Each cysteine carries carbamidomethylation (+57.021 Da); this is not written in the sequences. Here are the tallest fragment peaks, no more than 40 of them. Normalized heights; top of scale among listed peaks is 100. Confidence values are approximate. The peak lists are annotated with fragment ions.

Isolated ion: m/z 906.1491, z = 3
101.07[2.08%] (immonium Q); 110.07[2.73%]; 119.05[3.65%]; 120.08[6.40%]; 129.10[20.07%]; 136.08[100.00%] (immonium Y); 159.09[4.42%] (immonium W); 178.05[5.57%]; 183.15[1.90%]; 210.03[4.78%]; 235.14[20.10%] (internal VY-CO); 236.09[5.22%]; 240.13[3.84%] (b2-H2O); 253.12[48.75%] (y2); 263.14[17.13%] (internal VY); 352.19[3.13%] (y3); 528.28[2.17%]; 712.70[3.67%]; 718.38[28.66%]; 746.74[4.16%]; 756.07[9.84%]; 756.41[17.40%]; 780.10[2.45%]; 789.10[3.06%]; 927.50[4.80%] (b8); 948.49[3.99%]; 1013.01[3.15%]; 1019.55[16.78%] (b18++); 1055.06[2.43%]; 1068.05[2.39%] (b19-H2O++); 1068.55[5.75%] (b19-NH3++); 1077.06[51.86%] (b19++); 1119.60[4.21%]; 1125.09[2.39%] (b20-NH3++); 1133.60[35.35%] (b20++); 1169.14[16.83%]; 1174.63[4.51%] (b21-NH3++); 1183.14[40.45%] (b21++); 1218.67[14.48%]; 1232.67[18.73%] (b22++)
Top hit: KEAWLAIDRQGRGQVTIDDLVVYA
P(correct): 90%
Precursor error: -3.3 ppm
Matched intensity: 70%
Bonds covered: 6 of 23
Source protein: EF-hand domain-containing protein (A0A1I8GCD0)
Position in protein: 5-28
Cleavage: one end was not made by the enzyme
Residues whose order the peaks leave open: K1-D8, R9-D18, Y23-A24

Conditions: Material from Macrostomum lignano was analysed. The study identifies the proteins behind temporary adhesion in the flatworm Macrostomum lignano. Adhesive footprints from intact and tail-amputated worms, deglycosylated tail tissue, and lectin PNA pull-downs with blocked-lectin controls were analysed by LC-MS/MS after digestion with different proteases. Recorded for this sample: strain: DV1; material: tail tissue; extract: deglycosylated. Protease used: Lys-N. Data were collected with HCD fragmentation on Q Exactive.